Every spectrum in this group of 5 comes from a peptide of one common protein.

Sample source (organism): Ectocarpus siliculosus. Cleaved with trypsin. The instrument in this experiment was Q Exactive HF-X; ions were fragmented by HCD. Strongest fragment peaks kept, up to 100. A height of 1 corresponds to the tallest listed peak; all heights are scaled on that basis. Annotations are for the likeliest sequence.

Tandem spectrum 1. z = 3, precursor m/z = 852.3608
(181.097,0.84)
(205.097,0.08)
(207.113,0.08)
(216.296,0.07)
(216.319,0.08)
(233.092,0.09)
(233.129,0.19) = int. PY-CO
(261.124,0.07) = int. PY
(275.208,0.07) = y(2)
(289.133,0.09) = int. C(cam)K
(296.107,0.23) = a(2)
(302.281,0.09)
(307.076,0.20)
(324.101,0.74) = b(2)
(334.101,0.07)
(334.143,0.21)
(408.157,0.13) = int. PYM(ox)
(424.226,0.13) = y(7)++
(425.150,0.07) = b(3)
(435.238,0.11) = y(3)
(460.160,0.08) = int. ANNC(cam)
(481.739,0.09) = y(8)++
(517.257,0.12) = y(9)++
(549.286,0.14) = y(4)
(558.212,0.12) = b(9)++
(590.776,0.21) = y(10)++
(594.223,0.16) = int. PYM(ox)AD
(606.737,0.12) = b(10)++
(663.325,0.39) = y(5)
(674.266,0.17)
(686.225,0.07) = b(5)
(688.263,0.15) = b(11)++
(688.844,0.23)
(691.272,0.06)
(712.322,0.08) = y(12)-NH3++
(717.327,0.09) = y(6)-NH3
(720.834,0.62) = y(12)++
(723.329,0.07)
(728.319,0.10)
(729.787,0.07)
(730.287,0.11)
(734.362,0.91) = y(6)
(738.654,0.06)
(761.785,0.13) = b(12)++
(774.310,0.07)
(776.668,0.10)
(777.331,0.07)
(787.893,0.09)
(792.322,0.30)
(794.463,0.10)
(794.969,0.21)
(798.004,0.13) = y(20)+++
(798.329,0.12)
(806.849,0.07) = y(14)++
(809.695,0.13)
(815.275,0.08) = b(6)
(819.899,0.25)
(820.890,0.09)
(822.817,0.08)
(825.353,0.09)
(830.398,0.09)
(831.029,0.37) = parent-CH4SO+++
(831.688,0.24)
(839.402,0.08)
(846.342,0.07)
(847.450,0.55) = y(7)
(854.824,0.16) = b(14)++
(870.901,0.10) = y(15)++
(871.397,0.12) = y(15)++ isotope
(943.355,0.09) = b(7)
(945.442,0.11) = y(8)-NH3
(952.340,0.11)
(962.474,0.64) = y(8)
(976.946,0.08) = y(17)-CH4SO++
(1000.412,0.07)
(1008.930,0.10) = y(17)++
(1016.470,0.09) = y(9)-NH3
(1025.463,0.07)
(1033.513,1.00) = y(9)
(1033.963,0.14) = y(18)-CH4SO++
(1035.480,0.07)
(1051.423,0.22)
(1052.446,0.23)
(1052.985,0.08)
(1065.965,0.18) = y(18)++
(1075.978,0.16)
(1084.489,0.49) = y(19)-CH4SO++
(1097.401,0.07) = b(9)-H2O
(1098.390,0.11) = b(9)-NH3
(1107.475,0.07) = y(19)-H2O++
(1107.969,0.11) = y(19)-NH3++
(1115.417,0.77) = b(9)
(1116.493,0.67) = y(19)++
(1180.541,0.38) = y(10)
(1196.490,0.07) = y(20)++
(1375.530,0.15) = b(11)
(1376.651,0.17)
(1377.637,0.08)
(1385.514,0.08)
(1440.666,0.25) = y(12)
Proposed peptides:
#1 YC(cam)TNM(ox)EKGDPYM(ox)ADIANNC(cam)KK - 99%

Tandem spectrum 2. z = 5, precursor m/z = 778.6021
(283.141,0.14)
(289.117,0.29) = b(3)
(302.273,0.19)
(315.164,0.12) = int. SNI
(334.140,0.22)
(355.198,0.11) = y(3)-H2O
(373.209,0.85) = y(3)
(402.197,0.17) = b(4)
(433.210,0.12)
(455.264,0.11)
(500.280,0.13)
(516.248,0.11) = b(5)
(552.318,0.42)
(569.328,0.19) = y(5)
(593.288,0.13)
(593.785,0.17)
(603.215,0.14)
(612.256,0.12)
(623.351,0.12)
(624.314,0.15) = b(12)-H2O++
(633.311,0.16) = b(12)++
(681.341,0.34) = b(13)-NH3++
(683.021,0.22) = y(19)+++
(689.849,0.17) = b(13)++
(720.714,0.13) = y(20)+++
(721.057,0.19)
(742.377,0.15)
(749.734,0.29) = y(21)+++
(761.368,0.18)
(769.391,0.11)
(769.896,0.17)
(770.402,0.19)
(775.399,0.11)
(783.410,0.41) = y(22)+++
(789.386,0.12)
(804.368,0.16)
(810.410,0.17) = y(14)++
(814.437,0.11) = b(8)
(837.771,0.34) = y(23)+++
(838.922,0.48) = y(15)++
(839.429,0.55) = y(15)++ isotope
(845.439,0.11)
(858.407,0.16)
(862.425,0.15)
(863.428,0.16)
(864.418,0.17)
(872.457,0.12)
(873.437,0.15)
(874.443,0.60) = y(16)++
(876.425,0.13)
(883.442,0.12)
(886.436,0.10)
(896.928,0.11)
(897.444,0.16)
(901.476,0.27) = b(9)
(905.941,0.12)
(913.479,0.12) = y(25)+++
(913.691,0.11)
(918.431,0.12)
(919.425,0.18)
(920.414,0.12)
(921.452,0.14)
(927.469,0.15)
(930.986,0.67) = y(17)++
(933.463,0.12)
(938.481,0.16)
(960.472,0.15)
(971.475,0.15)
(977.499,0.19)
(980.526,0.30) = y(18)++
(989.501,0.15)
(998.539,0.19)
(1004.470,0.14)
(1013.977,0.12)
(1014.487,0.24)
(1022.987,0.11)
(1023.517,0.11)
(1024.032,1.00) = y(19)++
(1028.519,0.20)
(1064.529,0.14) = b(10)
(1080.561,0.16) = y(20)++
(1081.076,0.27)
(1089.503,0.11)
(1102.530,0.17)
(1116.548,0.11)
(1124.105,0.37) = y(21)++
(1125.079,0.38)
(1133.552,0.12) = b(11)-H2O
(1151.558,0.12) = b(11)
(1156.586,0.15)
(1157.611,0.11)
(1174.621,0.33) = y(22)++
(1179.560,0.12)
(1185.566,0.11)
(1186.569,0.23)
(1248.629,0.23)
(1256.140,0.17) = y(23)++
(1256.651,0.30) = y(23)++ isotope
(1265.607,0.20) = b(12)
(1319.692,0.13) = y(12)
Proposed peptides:
#1 SSNINGKLSYSNLYTSISVLAGHYASYGPKFPVPEK - 99%

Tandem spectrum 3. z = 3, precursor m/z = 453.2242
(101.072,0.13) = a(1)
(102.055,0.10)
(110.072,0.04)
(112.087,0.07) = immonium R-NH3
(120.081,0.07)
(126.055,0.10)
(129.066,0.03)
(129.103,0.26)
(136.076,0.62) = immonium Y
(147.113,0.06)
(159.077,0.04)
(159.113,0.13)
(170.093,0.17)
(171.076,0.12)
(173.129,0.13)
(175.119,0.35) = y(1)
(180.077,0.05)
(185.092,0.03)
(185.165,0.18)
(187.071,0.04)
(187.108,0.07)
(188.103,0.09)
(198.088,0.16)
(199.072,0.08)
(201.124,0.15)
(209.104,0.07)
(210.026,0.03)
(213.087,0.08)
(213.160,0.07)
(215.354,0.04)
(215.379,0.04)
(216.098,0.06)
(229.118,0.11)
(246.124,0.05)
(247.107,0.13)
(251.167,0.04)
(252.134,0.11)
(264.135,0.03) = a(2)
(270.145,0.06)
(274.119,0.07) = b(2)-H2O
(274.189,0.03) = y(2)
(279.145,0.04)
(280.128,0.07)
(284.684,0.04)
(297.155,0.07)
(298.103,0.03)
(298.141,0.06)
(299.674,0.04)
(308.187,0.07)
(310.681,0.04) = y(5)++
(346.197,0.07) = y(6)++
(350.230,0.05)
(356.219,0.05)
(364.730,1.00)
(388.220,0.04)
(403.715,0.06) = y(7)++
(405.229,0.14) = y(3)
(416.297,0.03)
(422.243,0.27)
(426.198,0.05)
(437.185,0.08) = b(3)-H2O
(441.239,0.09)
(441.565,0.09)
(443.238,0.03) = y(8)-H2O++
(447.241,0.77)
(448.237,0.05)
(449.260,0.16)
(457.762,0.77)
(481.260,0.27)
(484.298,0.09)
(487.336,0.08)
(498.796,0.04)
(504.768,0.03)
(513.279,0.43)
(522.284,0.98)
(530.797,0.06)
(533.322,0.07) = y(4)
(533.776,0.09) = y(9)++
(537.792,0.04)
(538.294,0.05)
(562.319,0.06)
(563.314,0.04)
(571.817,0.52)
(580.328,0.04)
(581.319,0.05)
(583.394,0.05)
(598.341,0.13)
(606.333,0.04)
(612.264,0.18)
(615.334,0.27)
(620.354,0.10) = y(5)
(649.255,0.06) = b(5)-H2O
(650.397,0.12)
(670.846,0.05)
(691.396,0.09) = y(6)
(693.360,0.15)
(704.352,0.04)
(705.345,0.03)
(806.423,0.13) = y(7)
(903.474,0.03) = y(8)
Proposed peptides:
#1 QYYPDASKMVR - 99%

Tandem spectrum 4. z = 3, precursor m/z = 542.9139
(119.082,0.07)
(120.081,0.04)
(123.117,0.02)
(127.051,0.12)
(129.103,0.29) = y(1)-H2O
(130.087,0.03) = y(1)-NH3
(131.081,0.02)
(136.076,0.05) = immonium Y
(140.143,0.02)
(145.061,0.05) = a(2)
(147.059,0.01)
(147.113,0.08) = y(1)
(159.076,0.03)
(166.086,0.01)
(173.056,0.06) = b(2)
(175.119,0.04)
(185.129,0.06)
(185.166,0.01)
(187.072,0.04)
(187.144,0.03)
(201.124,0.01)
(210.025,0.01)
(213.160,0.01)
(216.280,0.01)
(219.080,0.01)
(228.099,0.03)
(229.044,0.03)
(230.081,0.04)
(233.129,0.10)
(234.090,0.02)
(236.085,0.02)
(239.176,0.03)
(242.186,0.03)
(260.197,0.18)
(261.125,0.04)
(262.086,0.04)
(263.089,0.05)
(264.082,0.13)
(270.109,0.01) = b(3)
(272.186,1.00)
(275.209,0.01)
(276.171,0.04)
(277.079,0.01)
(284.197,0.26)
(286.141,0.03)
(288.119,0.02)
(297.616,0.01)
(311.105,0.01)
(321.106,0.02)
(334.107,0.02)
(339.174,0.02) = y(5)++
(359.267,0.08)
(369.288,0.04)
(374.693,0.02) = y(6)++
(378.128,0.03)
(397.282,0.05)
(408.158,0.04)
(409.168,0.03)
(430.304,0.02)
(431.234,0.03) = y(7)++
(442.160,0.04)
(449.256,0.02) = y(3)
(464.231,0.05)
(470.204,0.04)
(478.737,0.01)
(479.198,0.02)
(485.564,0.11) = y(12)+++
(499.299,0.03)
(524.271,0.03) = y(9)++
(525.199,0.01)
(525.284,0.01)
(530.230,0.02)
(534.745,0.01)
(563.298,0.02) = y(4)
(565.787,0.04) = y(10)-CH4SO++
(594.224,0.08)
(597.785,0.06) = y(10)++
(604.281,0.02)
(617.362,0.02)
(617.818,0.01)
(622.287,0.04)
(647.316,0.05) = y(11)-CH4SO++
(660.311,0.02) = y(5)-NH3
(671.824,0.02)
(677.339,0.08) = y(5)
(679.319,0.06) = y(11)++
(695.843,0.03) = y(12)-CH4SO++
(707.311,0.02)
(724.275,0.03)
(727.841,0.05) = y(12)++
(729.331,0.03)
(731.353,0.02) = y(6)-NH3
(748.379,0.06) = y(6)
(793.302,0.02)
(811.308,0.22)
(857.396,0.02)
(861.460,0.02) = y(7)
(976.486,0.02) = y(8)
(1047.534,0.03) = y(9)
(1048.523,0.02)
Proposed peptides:
#1 GDPYM(ox)ADIANNC(cam)K(me)K - 99%

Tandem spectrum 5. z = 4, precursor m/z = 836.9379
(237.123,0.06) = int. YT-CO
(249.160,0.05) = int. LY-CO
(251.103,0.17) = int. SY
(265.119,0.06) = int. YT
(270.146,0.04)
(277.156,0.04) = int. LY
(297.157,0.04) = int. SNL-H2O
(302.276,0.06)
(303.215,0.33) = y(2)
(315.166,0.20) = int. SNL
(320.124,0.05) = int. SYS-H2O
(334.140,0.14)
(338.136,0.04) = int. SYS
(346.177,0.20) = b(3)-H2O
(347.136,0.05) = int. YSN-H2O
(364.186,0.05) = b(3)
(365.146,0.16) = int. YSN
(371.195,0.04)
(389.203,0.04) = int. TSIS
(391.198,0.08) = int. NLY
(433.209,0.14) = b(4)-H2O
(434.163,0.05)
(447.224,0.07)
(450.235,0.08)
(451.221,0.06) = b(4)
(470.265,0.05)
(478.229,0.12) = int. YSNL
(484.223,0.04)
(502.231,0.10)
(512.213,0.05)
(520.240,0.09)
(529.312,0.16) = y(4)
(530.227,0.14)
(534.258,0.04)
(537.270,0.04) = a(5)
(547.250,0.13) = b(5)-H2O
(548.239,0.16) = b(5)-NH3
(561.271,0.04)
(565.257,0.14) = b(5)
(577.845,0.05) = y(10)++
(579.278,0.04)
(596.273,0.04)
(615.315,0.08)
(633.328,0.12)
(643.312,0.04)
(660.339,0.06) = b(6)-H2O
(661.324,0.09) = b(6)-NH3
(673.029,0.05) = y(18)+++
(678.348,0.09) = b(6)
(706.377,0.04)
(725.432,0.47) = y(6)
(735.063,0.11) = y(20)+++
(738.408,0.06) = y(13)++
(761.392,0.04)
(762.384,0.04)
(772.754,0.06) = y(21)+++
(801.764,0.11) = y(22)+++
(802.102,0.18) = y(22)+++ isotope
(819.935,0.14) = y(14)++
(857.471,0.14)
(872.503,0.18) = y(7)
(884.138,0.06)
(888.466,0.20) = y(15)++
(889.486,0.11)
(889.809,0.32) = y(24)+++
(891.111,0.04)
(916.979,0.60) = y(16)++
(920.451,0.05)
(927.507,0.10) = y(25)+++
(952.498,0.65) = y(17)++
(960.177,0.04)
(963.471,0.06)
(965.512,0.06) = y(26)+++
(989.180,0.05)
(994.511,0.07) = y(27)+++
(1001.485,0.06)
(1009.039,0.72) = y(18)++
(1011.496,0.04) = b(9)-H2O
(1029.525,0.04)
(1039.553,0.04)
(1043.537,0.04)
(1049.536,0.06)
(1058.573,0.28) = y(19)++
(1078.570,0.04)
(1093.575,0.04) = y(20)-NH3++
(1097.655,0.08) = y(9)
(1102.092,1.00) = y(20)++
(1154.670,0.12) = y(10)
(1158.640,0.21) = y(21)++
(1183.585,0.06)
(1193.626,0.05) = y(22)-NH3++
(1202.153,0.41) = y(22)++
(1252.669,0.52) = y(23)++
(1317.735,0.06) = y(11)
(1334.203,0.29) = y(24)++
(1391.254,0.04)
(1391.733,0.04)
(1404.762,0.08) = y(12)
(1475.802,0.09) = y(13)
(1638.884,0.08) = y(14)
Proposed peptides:
#1 LSYSNLYTSISVLAGHYASYGPKFPVPEKR - 99%

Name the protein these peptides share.
Photosystem II 11 kDa protein (PSB, D8LJ72).

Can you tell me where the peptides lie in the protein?
QYYPDASKMVR (105-115), YCTNMEKGDPYMADIANNCKK (119-139), GDPYMADIANNCKK (126-139), SSNINGKLSYSNLYTSISVLAGHYASYGPKFPVPEK (151-186), LSYSNLYTSISVLAGHYASYGPKFPVPEKR (158-187).

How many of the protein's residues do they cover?
That is 69 of 206 residues, so 33%.